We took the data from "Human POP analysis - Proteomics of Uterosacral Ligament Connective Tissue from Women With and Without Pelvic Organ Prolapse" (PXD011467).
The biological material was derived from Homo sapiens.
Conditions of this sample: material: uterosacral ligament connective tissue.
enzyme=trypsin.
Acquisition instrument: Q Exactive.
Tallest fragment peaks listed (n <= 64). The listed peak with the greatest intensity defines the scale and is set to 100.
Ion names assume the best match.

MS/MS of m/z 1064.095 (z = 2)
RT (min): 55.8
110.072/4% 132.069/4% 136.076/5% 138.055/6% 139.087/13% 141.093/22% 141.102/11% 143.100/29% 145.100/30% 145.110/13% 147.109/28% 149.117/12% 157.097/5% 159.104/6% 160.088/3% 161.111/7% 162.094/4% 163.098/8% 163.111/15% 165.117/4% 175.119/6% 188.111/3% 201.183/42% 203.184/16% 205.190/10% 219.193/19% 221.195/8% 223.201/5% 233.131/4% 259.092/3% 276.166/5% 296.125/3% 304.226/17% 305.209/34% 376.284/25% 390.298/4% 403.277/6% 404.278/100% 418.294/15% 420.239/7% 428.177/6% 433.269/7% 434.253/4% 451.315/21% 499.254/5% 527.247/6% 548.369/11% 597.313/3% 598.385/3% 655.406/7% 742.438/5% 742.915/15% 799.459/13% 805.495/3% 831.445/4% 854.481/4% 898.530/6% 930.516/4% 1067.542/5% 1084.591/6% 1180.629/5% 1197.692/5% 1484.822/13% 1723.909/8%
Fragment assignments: y1 +K[+304.2054] at 451.315, y2 +F at 598.385, y3 +G at 655.406, y4 +S at 742.438, y5 +G at 799.459, y6 +V at 898.530, y8 +GE at 1084.591, y14 at 1723.909, b1 +[+304.2054]-V at 404.278, b5 at 831.445, b6 +V at 930.516, a1 at 376.284, internal PSEN at 428.177, internal PSENV at 527.247, tag ion at 305.209
Assignment: [+304.2054]-VPSENVLGEVGSGFK[+304.2054], 0.99
Modifications: an iTRAQ 8-plex tag on the N-terminus and an iTRAQ 8-plex tag on K15; Cleavages seen: 10 of 14; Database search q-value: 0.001; Source protein: Very long-chain specific acyl-CoA dehydrogenase, mitochondrial (ACADVL, P49748); Protein positions: 317-331; Species: Homo sapiens